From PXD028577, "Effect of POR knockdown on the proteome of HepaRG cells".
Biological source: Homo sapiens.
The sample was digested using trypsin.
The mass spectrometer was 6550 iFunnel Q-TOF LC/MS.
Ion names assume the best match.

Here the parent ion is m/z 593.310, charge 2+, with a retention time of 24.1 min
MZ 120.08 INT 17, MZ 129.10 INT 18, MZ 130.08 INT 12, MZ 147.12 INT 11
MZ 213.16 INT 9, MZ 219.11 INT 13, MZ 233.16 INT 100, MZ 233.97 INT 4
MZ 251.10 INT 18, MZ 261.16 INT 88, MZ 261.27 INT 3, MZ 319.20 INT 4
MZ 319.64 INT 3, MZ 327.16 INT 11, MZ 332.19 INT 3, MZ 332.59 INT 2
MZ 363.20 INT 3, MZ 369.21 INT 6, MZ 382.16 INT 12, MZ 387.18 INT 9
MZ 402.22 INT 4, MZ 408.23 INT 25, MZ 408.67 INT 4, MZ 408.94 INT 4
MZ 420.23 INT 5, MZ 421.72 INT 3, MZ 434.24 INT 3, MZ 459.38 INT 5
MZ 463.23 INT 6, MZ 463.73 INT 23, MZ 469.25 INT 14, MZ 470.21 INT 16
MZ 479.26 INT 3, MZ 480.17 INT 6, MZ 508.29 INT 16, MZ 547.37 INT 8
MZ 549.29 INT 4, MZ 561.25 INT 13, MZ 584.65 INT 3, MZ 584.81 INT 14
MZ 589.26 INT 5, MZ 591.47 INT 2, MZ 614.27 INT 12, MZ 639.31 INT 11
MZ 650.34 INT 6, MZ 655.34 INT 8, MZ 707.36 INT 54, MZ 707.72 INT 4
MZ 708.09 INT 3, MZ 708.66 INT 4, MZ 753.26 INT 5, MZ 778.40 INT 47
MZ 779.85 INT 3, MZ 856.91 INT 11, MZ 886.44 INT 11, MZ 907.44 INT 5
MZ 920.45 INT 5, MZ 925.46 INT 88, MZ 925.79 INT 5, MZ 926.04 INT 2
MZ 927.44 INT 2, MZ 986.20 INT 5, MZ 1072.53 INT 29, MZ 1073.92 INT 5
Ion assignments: 120.08 is F immonium, 147.12 is y1, 219.11 is int(FA), 233.16 is a2, 261.16 is b2, 319.20 is y3, 408.23 is b3, 463.23 is y9^2, 479.26 is b4, 549.29 is y5, 650.34 is y6, 707.36 is y7, 778.40 is y8, 907.44 is y9-18, 920.45 is b9-18, 925.46 is y9, 1072.53 is y10
ID: IFFAGTETATK, 99%
Molecular formula: C55H84N12O17 | Intensity explained: 59% | Backbone bonds with an ion: 8 of 10 | Protein match: Amine oxidase [flavin-containing] A (MAOA, P21397) | Location: 430-440 | Precursor neutral mass: 1184.605 Da